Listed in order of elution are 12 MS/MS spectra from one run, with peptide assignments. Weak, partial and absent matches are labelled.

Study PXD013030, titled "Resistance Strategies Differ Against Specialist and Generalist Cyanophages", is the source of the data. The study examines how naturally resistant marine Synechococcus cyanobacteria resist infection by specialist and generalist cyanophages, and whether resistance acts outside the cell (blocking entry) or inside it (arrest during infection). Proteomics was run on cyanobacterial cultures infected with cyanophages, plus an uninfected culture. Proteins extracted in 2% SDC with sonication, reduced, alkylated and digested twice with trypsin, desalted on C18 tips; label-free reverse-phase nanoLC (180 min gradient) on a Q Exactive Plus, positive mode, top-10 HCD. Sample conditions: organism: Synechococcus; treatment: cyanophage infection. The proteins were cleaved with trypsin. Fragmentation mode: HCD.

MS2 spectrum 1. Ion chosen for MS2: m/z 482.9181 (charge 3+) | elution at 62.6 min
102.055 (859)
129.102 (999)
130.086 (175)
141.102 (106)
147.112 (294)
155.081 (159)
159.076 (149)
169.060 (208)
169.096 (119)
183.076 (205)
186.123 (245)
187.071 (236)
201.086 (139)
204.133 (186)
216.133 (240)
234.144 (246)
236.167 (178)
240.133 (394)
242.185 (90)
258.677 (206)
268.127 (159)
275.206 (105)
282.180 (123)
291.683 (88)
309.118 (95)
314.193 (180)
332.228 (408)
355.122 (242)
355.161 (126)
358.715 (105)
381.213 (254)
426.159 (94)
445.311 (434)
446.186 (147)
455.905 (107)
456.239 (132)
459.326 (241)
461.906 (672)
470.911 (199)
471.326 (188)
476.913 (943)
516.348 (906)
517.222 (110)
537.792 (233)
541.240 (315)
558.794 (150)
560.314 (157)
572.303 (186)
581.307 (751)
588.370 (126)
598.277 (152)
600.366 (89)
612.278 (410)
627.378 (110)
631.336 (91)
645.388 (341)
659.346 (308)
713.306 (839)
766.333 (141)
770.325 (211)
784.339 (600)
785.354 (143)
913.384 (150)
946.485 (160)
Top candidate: EGVSKDDAEALK[Carbamidomethyl]K
Confidence in the match: leaning, 75%
Fragment ions:
ion	m/z
a1	102.06
y1-H2O	129.10
y1-NH3	130.09
y1	147.11
a2	159.08
b2-H2O	169.06
int. AE-H2O	183.08
b2	187.07
int. AE	201.09
int. SK	216.13
y4^2+	258.68
b3-H2O	268.13
y5-H2O^2+	314.19
y2	332.23
b4-H2O	355.16
y6^2+	358.72
y3	445.31
int. SKDD	446.19
precursor-H2O^3+	476.91
y4	516.35
y9^2+	537.79
y10-H2O^2+	572.30
y10^2+	581.31
b6-H2O	598.28
y5-H2O	627.38
y5	645.39
y12^2+	659.35
b7-H2O	713.31
b8-H2O	784.34
b9-H2O	913.38
y8	946.49

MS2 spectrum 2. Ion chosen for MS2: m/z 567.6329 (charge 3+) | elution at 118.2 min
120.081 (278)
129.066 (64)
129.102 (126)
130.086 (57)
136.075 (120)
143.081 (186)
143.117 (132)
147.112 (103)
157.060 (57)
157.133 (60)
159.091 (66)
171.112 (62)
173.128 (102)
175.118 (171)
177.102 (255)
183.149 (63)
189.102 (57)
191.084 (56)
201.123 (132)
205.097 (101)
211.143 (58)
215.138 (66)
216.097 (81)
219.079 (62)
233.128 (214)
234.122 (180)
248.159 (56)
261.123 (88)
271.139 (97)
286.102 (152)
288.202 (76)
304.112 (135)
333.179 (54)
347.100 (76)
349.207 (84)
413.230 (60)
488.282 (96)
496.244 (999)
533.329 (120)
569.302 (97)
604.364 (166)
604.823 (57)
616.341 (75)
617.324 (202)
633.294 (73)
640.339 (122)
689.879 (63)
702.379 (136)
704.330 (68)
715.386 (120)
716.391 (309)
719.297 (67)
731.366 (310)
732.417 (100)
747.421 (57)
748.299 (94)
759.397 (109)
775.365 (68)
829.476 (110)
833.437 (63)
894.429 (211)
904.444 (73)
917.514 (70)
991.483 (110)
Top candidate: AAQPLTEEQQAALTTK at M+1
Confidence in the match: fairly confident, 90%
Fragment ions:
ion	m/z
y1-H2O	129.10
y1-NH3	130.09
b2	143.08
y1	147.11
y2	248.16
b3	271.14
y3	349.21
y5	533.33
y6	604.36
y7	732.42

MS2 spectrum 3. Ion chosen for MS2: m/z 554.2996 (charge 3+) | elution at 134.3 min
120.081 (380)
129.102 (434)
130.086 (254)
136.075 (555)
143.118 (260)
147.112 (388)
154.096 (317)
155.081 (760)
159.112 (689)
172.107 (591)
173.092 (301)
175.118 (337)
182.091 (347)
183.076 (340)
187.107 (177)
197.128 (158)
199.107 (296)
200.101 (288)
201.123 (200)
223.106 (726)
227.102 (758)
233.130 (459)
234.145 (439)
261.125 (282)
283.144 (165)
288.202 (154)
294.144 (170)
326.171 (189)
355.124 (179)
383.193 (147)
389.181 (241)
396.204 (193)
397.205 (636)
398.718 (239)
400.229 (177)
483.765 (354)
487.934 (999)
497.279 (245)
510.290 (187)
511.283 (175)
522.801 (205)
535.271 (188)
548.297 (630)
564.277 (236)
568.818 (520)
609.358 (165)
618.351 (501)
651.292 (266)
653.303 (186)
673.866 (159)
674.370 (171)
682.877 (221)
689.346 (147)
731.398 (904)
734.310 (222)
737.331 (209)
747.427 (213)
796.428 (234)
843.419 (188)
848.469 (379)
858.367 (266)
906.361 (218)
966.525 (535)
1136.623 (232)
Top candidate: QAPEVGIGDK[Carbamidomethyl]VLYSK
Confidence in the match: tentative, 60%
Close rivals: QAPEVGIGD[Carbamidomethyl]KVLYSK (doubtful, 10%)
The peaks do not settle the modification site.
Fragment ions (first sequence):
ion	m/z
y1-H2O	129.10
y1-NH3	130.09
Imm-Y	136.08
y1	147.11
a2	172.11
b2-H2O	182.09
b2-NH3	183.08
y3^2+	199.11
b2	200.10
int. PE	227.10
y2	234.15
int. PEV	326.17
int. PEVG	383.19
y3	397.21
y8^2+	483.77
y13^3+	487.93
y4	510.29
precursor-H2O^3+	548.30
b6-H2O	564.28
y10^2+	568.82
y5	609.36
y11^2+	618.35
y12-H2O^2+	673.87
y12-H2O^2+ 13C	674.37
y12^2+	682.88
y13^2+	731.40
y8	966.53
y10	1136.62

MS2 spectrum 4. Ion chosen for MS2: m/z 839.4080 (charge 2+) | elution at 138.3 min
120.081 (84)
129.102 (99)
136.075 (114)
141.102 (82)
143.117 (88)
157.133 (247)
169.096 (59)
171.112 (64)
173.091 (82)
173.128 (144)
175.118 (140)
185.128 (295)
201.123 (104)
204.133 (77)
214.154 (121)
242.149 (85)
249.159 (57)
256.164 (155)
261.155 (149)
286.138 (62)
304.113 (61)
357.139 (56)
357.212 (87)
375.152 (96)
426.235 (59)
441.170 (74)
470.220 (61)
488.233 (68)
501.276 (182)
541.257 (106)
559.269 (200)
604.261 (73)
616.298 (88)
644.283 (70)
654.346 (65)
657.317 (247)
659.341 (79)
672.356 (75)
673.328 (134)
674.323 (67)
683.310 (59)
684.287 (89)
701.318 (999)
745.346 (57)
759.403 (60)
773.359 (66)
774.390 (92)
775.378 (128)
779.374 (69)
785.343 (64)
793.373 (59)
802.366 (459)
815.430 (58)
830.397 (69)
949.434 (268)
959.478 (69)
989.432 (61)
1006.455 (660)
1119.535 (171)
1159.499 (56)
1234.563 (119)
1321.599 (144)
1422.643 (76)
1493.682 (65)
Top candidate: AIATSDLGFTPNNDGK[Carbamidomethyl]
Confidence in the match: tentative, 55%
Close rivals: AIATSDLGFTPNND[Carbamidomethyl]GK (doubtful, 15%)
The peaks do not settle the modification site.
Fragment ions (first sequence):
ion	m/z
Imm-F	120.08
int. LG-CO	143.12
a2	157.13
int. LG	171.11
int. AT	173.09
b2	185.13
y1	204.13
b3	256.16
y2	261.16
int. DLG	286.14
int. TSD	304.11
b4	357.21
int. ATSD	375.15
b5-H2O	426.24
int. PNND	441.17
b6-H2O	541.26
b6	559.27
y5	604.26
b7-H2O	654.35
b7	672.36
y6-H2O	683.31
y6-NH3	684.29
y6	701.32
y7-NH3	785.34
y7	802.37
precursor-H2O^2+	830.40
y8	949.43
b10-H2O	959.48
y9-NH3	989.43
y9	1006.46
y10	1119.54
y11	1234.56
y12	1321.60
y13	1422.64
y14	1493.68

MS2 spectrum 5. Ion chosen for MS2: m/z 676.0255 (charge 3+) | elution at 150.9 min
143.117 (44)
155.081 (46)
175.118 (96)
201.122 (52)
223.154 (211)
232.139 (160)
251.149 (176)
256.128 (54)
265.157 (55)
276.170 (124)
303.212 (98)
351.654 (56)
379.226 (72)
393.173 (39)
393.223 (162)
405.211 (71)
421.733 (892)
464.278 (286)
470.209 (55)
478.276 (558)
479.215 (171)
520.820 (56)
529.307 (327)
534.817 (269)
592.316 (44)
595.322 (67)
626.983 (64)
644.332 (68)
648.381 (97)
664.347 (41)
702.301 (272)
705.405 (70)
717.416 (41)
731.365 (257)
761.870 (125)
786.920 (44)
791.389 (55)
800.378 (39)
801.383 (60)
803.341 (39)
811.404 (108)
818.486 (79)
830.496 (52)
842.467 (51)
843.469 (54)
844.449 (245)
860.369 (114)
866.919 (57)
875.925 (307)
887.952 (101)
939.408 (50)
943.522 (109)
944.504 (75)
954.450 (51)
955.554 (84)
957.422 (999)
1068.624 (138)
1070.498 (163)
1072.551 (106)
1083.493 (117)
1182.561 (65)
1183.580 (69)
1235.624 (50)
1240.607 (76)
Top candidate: HILNLGHGILPGTPEEN[Deamidated]GR at M+1
Confidence in the match: fairly confident, 90%
Fragment ions:
ion	m/z
int. PG	155.08
y1	175.12
a2	223.15
y2	232.14
b2	251.15
int. PGT	256.13
y6^2+	351.65
y7-H2O^2+	393.17
b7^2+	393.22
b8^2+	421.73
y9-H2O^2+	470.21
b4	478.28
y9^2+	479.22
b10^2+	534.82
b6	648.38
y6	702.30
y7	803.34
b8	842.47
b8 13C	843.47
y8	860.37
y17^2+	887.95
y9-H2O	939.41
y18^2+	944.50
y9	957.42
b10	1068.62
y10	1070.50
y11	1183.58
y12	1240.61

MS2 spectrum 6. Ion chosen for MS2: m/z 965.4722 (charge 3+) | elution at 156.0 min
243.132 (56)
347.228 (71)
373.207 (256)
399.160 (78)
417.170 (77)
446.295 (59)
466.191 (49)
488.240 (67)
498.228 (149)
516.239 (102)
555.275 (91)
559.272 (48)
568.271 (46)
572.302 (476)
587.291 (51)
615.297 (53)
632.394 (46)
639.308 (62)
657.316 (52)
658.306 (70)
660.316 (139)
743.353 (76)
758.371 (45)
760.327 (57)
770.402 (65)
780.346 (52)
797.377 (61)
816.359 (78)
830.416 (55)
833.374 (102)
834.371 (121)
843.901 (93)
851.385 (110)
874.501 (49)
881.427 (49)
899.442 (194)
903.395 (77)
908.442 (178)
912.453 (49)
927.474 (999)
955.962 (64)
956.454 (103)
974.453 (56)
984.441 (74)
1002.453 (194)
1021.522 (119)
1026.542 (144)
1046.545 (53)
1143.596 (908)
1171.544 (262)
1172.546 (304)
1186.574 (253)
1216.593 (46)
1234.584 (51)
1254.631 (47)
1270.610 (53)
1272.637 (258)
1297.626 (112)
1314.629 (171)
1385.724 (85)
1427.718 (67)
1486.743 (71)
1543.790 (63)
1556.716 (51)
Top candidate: SNNTVYTAPASGSVSAIEPGDNGASVVTVK at M+2
Confidence in the match: fairly confident, 90%
Fragment ions:
ion	m/z
y3	347.23
b4-H2O	399.16
b4	417.17
y4	446.30
b5-H2O	498.23
b5	516.24
y12^2+	572.30
y6	632.39
b7	780.35
b8-H2O	833.37
b8-H2O 13C	834.37
b8	851.39
y9	874.50
b10-NH3	1002.45
y22^2+	1021.52
y11	1046.55
y12	1143.60
y13-H2O	1254.63
y13	1272.64
y14	1385.72
y16	1543.79

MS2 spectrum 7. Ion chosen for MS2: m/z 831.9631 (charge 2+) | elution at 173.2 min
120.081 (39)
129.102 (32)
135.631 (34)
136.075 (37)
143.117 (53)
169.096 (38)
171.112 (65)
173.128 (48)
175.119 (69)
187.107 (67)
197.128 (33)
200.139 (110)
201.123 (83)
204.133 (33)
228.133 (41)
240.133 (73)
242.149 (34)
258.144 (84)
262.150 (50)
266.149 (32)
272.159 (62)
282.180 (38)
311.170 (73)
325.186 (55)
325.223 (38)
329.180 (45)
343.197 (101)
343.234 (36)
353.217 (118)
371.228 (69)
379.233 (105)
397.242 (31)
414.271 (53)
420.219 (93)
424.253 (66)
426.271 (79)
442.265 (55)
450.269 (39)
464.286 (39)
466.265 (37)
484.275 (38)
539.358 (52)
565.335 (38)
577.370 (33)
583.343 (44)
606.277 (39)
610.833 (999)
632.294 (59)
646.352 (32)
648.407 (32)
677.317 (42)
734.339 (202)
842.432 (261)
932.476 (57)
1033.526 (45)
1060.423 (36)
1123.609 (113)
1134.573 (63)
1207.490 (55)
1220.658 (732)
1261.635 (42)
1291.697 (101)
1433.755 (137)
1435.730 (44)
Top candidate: AVSIAPPALPLPSGESR at M+1
Confidence in the match: confident, 99%
Fragment ions:
ion	m/z
a2	143.12
int. AP	169.10
b2	171.11
int. SI-CO	173.13
y1	175.12
int. VS	187.11
int. SI	201.12
b3-H2O	240.13
b3	258.14
y2	262.15
int. APP	266.15
int. SIA	272.16
int. IAP	282.18
a4	343.23
b4-H2O	353.22
b4	371.23
int. IAPP	379.23
a5	414.27
b5-H2O	424.25
b5	442.27
y12^2+	610.83
y6	632.29
y13^2+	646.35
y8	842.43
y11	1123.61
y12	1220.66
y13	1291.70

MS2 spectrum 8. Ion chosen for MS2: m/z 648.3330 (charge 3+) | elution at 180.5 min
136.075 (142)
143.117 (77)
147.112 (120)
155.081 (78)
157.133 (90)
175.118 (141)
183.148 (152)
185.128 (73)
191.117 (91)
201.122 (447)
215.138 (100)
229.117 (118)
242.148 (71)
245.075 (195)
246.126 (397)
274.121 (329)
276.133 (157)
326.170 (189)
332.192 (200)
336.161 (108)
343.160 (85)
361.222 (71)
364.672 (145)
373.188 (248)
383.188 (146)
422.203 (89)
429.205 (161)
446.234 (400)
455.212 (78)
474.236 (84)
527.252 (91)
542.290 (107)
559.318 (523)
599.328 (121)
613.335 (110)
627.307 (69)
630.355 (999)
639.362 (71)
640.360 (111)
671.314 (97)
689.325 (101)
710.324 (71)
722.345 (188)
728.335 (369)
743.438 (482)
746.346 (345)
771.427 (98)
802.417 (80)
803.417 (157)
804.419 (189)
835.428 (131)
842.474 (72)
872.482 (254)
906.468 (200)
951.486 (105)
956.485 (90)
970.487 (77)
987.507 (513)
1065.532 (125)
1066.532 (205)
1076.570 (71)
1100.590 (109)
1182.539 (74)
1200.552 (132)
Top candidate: C[Carbamidomethyl]LVTGGTGPLDELAINGQK
Confidence in the match: confident, 99%
Fragment ions:
ion	m/z
y1	147.11
int. GP	155.08
int. LA-CO	157.13
int. LA	185.13
int. VT	201.12
int. LD	229.12
int. DE	245.08
a2	246.13
b2	274.12
int. PLD	326.17
y3	332.19
b3	373.19
int. GPLD	383.19
y4-NH3	429.21
y4	446.23
int. PLDE	455.21
b4	474.24
y5-NH3	542.29
y5	559.32
y11^2+	599.33
y6	630.36
b7-H2O	671.31
b7	689.33
b8-H2O	728.34
y7	743.44
b8	746.35
y8	872.48
b10	956.49
y9-NH3	970.49
y9	987.51
y10	1100.59
b12-H2O	1182.54
b12	1200.55

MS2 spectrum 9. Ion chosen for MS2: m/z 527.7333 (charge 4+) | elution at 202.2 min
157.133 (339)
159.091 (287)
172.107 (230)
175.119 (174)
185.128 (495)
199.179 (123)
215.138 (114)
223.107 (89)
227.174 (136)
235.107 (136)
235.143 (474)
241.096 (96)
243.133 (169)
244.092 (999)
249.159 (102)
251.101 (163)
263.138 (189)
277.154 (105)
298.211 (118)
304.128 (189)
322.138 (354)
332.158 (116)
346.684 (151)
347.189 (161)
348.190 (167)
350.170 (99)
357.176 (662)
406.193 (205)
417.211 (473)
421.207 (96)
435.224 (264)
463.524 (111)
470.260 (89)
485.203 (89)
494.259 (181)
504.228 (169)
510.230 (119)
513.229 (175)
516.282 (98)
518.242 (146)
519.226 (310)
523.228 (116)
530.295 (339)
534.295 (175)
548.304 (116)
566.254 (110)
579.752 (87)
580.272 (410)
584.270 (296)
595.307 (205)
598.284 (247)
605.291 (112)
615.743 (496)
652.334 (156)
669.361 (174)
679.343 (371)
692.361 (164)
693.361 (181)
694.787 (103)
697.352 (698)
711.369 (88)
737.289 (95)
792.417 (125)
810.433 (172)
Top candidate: IEYIVEDGASDWPTFAEK with a calcium ion in place of two protons (+37.947 Da) (unlocalised)
Confidence in the match: tentative, 40%
Fragment ions:
ion	m/z
Imm-W	159.09
a2	215.14
b2	243.13
y6^2+	346.68
y3	347.19
b3	406.19
y4	494.26
precursor-H2O^4+	523.23
y5	595.31
y6	692.36

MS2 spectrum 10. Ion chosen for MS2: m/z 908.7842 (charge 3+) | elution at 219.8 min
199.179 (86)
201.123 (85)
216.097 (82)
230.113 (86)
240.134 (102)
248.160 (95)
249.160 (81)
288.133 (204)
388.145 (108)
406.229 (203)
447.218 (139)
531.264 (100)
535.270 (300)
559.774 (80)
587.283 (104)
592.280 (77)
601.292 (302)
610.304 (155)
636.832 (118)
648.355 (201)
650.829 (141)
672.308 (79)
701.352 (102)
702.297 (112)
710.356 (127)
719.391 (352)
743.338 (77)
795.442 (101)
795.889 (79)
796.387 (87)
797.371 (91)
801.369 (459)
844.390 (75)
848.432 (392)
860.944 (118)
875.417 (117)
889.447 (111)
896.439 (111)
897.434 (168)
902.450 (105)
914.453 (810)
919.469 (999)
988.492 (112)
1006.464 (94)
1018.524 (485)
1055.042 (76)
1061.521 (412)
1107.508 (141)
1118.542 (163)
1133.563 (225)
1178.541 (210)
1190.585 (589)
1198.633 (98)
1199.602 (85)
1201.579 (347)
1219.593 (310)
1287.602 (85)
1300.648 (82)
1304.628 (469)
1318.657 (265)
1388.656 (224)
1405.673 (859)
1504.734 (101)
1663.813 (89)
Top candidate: KQTGGDDVLFGTVTNGDVAEAIESATK at M+1
Confidence in the match: confident, 99%
Fragment ions:
ion	m/z
int. TV	201.12
int. TN	216.10
int. QT	230.11
b2-NH3	240.13
y2	248.16
int. TNGD	388.15
y4	406.23
b10^2+	531.26
y5	535.27
b11^2+	559.77
b12-H2O^2+	601.29
b12^2+	610.30
y6	648.36
b13-H2O^2+	650.83
b14-H2O^2+	701.35
b7	702.30
b14^2+	710.36
y7	719.39
b16^2+	795.89
b16^2+ 13C	796.39
b8	801.37
b17-H2O^2+	844.39
y8	848.43
b9-H2O	896.44
b9-NH3	897.43
precursor-H2O^3+	902.45
b9	914.45
y9	919.47
b10	1061.52
b11	1118.54
y11	1133.56
y12	1190.59
b12-H2O	1201.58
b12	1219.59
y13-NH3	1287.60
b13-H2O	1300.65
y13	1304.63
b13	1318.66
y14-NH3	1388.66
y14	1405.67
y15	1504.73

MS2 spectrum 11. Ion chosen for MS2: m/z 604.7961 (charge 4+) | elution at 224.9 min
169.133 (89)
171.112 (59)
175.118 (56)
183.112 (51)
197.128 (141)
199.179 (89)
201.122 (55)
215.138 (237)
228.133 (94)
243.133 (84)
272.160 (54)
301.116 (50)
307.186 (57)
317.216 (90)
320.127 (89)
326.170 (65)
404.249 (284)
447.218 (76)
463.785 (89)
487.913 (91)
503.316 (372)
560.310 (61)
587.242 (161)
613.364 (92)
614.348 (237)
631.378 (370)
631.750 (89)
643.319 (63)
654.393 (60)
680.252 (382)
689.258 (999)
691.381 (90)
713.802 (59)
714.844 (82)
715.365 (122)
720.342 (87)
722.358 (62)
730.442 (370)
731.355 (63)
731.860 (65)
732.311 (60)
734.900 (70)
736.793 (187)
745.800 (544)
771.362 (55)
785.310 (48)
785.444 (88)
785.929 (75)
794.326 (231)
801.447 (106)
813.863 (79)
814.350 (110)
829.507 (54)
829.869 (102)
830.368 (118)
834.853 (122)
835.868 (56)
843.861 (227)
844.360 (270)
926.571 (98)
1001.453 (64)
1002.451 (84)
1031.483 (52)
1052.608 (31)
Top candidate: ELLSSYDFPGDDIPVVQVSGLK, carrying a calcium ion in place of two protons (+37.947 Da) at an undetermined site
Confidence in the match: tentative, 40%
Fragment ions:
ion	m/z
a2	215.14
b2	243.13
y6-H2O^2+	307.19
y3	317.22
int. DIP	326.17
y4	404.25
y9^2+	463.79
y5	503.32
y6-H2O	613.36
y6-NH3	614.35
y6	631.38
y14-H2O^2+	722.36
y7	730.44
y14^2+	731.36
y14^2+ 13C	731.86
y8	829.51
y9	926.57

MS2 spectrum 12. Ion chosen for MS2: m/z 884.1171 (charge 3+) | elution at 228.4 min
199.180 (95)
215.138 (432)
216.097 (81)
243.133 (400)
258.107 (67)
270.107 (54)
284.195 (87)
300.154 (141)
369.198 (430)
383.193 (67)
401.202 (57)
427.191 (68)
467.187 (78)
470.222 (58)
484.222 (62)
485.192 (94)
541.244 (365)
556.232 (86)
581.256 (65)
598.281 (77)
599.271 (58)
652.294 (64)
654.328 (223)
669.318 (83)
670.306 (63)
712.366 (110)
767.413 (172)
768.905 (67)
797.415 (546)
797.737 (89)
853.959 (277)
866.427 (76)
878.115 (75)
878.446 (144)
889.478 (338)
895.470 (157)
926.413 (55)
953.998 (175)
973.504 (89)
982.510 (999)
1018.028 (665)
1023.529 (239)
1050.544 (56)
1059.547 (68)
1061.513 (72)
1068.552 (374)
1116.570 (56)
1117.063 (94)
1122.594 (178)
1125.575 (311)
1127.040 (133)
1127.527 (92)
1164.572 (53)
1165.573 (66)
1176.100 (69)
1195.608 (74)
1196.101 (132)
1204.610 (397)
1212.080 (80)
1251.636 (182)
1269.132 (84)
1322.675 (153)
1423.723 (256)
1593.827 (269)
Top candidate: IEGTNTAGEAIGLTAEVQQLLGDH[Carbamidomethyl]R
Confidence in the match: leaning, 75%
Fragment ions:
ion	m/z
a2	215.14
int. TN	216.10
b2	243.13
int. AGE	258.11
int. IGL	284.20
b3	300.15
y2	369.20
b4-H2O	383.19
b4	401.20
y3	484.22
y4	541.24
b6-H2O	598.28
y5	654.33
b7-H2O	669.32
b7-NH3	670.31
y12^2+	712.37
y6	767.41
y13^2+	768.91
y14^2+	797.42
y15^2+	853.96
precursor-H2O^3+	878.12
precursor-NH3^3+	878.45
y16^2+	889.48
y7	895.47
b10-H2O	926.41
y17^2+	954.00
y18-H2O^2+	973.50
y18^2+	982.51
y19^2+	1018.03
y8	1023.53
y20-H2O^2+	1059.55
y20^2+	1068.55
y21-H2O^2+	1116.57
y21-NH3^2+	1117.06
y9	1122.59
y21^2+	1125.58
y22^2+	1176.10
y23-H2O^2+	1195.61
y23-NH3^2+	1196.10
y23^2+	1204.61
y10	1251.64
y24^2+	1269.13
y11	1322.68
y12	1423.72
y14	1593.83